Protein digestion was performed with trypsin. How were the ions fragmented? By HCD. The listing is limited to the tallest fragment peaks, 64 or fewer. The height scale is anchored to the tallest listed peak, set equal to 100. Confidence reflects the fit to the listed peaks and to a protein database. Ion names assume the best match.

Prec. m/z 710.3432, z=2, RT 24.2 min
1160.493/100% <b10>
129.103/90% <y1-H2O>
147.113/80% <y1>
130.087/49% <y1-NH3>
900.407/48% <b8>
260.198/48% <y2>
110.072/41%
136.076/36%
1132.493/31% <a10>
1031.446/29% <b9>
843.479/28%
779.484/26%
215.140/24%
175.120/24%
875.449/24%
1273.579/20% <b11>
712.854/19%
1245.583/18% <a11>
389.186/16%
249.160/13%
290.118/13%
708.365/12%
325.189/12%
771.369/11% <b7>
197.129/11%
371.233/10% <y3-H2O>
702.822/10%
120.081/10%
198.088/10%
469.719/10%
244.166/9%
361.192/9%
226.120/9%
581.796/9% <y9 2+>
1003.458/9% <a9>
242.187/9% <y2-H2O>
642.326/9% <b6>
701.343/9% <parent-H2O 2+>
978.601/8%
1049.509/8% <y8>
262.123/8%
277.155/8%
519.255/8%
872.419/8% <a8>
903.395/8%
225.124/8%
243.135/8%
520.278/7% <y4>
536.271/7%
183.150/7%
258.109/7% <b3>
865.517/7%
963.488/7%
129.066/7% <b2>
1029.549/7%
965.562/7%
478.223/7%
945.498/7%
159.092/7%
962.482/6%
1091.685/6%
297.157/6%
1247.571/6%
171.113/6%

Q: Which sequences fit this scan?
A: AGELRDEEMELK
Assignment confidence: 99%
Next best: none found